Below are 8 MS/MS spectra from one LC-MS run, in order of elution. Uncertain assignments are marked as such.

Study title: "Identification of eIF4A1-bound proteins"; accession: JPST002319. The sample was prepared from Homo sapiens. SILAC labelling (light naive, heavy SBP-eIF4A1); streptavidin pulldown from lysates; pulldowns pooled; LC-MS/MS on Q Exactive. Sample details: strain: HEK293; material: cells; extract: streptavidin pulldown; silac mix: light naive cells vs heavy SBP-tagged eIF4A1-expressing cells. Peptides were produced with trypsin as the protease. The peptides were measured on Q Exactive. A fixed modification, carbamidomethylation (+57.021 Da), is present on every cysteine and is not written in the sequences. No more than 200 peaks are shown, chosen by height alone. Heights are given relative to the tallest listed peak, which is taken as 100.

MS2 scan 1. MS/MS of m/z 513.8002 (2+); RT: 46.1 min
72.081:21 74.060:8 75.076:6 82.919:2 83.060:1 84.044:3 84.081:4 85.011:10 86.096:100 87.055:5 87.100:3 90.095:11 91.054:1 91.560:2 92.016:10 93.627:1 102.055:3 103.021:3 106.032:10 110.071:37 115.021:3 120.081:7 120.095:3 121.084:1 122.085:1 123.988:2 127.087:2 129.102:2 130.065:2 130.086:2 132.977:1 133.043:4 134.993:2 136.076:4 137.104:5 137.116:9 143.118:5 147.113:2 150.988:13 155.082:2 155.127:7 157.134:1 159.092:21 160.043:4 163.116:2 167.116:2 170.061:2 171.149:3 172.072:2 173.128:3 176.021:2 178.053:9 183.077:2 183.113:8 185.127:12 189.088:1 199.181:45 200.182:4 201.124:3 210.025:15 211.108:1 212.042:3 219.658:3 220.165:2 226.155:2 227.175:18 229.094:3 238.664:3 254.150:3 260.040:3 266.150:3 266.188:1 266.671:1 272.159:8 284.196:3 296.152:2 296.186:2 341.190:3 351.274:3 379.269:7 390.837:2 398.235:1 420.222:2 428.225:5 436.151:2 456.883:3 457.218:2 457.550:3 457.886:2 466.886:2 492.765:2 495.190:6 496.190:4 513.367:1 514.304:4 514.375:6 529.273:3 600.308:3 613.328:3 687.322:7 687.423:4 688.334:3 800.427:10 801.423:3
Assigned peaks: 155.127 = y1 +K(+8.01); 341.190 = y3 +GE; 428.225 = y4 +S; 529.273 = y5 +T; 600.308 = y6 +A; 800.427 = y8 +LS; 227.175 = b2 +LL; 137.116 = y1-H2O; 199.181 = a2; 254.150 = int. LSA-H2O; 272.159 = int. LSA; 74.060 = immonium T; 84.044 = immonium E-H2O; 86.096 = immonium L/I; 102.055 = immonium E; 87.100 = immonium L/I isotope; 200.182 = a2 isotope
Top candidate: LLLSATSGEK(+8.01) (65%); alternatively something unlisted (35%)
Precursor neutral mass: 1025.586 Da

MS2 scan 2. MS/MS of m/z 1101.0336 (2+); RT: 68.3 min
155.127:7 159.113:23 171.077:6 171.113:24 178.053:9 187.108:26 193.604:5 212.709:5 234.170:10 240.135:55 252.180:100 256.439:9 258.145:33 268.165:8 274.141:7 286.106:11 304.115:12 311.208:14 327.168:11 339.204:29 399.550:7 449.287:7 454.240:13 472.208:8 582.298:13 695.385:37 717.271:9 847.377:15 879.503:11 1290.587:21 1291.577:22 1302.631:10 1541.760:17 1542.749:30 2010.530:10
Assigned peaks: 155.127 = y1 +K(+8.01); 252.180 = y2 +P; 454.240 = y4 +SD; 582.298 = y5 +Q; 695.385 = y6 +L; 879.503 = y8 +AI; 1541.760 = y14; 171.113 = b2 +AV; 258.145 = b3 +S; 234.170 = y2-H2O; 240.135 = b3-H2O; 339.204 = b4-H2O; 159.113 = int. VS-CO; 187.108 = int. VS; 274.141 = int. SVS; 286.106 = int. STD-H2O; 304.115 = int. STD
Top candidate: AVSVSTDPSGCNFAILQSDPK(+8.01) (90%)
Molecular formula: C87[13C]6H149N23[15N]2O34S
Cleavages seen: 9 of 20
Precursor neutral mass: 2200.053 Da

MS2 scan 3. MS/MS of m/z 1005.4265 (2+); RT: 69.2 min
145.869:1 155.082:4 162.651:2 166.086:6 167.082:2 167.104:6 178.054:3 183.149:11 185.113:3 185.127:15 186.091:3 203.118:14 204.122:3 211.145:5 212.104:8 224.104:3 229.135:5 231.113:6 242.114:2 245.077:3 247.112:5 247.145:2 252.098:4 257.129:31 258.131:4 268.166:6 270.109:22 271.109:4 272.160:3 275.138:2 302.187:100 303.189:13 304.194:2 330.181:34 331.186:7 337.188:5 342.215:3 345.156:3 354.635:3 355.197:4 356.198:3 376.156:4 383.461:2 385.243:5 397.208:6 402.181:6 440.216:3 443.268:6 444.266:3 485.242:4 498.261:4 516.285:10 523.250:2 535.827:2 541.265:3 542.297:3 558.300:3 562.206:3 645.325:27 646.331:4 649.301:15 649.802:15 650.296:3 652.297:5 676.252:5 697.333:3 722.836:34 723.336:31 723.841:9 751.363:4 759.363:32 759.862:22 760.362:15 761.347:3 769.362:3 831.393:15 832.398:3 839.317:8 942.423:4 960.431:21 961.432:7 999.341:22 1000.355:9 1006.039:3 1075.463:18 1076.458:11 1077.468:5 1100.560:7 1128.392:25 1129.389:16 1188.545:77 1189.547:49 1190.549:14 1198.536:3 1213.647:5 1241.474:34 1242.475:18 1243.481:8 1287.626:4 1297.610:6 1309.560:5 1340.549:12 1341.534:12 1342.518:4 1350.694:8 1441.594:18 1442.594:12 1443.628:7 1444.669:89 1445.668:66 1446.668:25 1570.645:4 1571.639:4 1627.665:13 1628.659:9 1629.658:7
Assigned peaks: 185.127 = y1 +R(+10.01); 345.156 = y2 +C; 402.181 = y3 +G; 562.206 = y4 +C; 676.252 = y5 +N; 839.317 = y6 +Y; 999.341 = y7 +C; 1128.392 = y8 +E; 1241.474 = y9 +L; 1340.549 = y10 +V; 1441.594 = y11 +T; 1570.645 = y12 +E; 1627.665 = y13 +G; 270.109 = b3 +DGP; 440.216 = b5 +LG; 769.362 = b8 +ETV; 252.098 = b3-H2O; 652.297 = b7-H2O; 751.363 = b8-H2O; 242.114 = a3; 268.166 = int. GPL; 397.208 = int. PLGE; 271.109 = b3 isotope; 1129.389 = y8 isotope; 1242.475 = y9 isotope; 1243.481 = y9 2nd isotope; 1442.594 = y11 isotope; 1571.639 = y12 isotope; 1628.659 = y13 isotope; 1629.658 = y13 2nd isotope
Top candidate: DGPLGETVLECYNCGCR(+10.01) (99%)
Molecular formula: C74[13C]6H126N20[15N]4O30S3
Cleavages seen: 14 of 16
Precursor neutral mass: 2008.838 Da

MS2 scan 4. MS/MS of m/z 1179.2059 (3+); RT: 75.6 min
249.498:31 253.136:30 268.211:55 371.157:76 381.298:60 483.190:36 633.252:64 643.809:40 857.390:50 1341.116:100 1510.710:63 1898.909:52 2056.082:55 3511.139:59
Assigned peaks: 268.211 = y2 +LK(+8.01); 381.298 = y3 +L; 371.157 = b4; 633.252 = b6 +FD
Top candidate: PTGDFDSK(+8.01)PSWADQVEEEGEDDK(+8.01)CVTSELLK(+8.01) (60%); alternatively something unlisted (40%)
Precursor neutral mass: 3534.596 Da

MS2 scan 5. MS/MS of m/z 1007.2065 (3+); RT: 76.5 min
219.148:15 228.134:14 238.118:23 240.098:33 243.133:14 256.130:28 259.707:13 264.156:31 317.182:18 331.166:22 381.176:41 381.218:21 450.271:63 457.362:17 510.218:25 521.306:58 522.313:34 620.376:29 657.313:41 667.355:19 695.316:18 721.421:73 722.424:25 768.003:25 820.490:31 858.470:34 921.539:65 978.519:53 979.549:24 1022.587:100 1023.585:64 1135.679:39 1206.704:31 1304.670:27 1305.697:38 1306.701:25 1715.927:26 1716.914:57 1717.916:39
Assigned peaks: 450.271 = y4; 521.306 = y5 +A; 620.376 = y6 +V; 721.421 = y7 +T; 820.490 = y8 +V; 921.539 = y9 +T; 1022.587 = y10 +T; 1135.679 = y11 +L; 1206.704 = y12 +A; 1715.927 = y17; 858.470 = y17^2+; 978.519 = b10; 1304.670 = b14; 238.118 = int. PAS-H2O; 256.130 = int. PAS; 381.176 = int. PGPE; 510.218 = int. PGPEE; 522.313 = y5 isotope; 722.424 = y7 isotope; 1023.585 = y10 isotope
Top candidate: GSEGK(+8.01)PSLTLPASAPGPEEALTTVTVAPAPR(+10.01) (90%)
Molecular formula: C119[13C]12H217N29[15N]6O45
Cleavages seen: 11 of 30
Precursor neutral mass: 3018.598 Da

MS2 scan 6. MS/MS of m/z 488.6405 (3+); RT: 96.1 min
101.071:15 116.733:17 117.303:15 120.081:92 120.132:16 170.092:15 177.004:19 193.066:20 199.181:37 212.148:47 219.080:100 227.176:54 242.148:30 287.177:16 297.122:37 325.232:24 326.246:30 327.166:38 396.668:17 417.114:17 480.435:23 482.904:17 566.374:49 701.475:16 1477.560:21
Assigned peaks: 212.148 = y2 +GK(+8.01); 325.232 = y3 +I; 566.374 = y6 +GAI; 227.176 = b2 +IL; 326.246 = b3 +V; 199.181 = a2; 242.148 = int. GAI; 327.166 = int. PTQ; 101.071 = immonium Q; 120.081 = immonium F
Top candidate: ILVPTQFVGAIIGK(+8.01) (45%); alternatively LLVPTQFVGAIIGK(+8.01) (45%); alternatively something unlisted (10%)
Mass alone cannot separate the I and L versions.
Precursor neutral mass: 1462.900 Da

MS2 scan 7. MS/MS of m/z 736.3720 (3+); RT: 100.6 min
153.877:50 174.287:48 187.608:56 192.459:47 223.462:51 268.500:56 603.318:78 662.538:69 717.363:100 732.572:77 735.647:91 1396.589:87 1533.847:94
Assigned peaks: nothing assigned
Top candidate: none found
Precursor neutral mass: 2206.094 Da

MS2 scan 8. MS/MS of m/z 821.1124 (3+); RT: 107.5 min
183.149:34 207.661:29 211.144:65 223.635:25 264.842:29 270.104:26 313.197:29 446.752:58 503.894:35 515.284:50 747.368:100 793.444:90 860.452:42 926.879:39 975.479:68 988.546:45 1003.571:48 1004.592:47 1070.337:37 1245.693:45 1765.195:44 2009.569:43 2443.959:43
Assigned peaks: 515.284 = y5; 747.368 = y7 +MT; 860.452 = y8 +I; 975.479 = y9 +D; 793.444 = b7; 1003.571 = b9 +PL; 183.149 = int. LP-CO; 211.144 = int. LP
Top candidate: TLR(+10.01)DPSLPLLELQDIMTSVSGR(+10.01) (90%)
Molecular formula: C93[13C]12H181N21[15N]8O35S
Cleavages seen: 6 of 21
Precursor neutral mass: 2460.315 Da